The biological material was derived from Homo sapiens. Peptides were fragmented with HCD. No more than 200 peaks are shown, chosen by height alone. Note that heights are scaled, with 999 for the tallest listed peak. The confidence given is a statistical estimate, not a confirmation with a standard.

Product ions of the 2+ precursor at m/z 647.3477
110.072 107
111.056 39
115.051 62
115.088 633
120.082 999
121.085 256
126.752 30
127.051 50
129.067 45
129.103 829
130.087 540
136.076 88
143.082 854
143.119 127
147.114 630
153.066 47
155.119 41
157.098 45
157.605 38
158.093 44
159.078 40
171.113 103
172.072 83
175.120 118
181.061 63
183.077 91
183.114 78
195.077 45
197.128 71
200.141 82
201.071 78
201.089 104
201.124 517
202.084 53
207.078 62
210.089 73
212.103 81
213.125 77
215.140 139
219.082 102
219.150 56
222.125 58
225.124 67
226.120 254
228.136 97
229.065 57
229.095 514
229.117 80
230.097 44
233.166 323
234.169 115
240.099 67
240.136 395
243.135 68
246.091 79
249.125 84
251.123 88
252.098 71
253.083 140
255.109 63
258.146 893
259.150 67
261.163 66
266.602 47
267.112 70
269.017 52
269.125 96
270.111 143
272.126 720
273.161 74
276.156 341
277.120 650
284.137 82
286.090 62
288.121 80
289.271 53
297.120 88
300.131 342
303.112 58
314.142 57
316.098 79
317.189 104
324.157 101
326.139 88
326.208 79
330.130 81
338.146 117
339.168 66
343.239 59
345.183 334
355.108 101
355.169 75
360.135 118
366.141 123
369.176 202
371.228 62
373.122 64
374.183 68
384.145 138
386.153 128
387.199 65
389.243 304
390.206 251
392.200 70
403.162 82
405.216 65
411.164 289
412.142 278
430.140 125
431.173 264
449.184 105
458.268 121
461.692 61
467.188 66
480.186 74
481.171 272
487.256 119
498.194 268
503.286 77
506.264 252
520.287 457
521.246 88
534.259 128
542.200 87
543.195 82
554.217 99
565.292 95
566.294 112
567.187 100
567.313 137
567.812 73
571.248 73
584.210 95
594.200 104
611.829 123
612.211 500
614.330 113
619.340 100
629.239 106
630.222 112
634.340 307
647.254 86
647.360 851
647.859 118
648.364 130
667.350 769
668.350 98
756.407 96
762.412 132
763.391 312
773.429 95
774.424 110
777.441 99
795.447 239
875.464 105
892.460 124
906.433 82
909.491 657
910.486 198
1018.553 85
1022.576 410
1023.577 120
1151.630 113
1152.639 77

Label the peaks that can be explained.
a2 = 115.088 | imm F = 120.082 | imm F isotope = 121.085 | y1-H2O = 129.103 | y1-NH3 = 130.087 | b2 = 143.082 | y1 = 147.114 | internal AE-H2O = 183.077 | internal LN-CO = 200.141 | internal AE = 201.089 | internal EL-CO = 215.140 | internal EL-H2O = 225.124 | internal LN = 228.136 | internal EL = 243.135 | y2-H2O = 258.146 | y2-H2O isotope = 259.150 | b3 = 272.126 | y2 = 276.156 | y3-H2O = 371.228 | y3 = 389.243 | internal FML = 392.200 | y8-NH3++ = 503.286 | y4 = 520.287 | internal FMLE = 521.246 | b10-H2O++ = 565.292 | y9-H2O++ = 567.313 | y9-H2O++ isotope = 567.812 | y10++ = 611.829 | y5 = 667.350 | y5 isotope = 668.350 | b7-H2O = 756.407 | b7 = 774.424 | y6-H2O = 777.441 | y6 = 795.447 | y7-NH3 = 892.460 | y7 = 909.491 | y7 isotope = 910.486 | b9 = 1018.553 | y8 = 1022.576 | y8 isotope = 1023.577 | y9 = 1151.630 | y9 isotope = 1152.639

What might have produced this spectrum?
* AAELNKFMLEK (confident, 99%)

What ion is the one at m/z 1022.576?
Identity of m/z 1022.576: y8 - the last 8 residues (LNKFMLEK), charge 1+.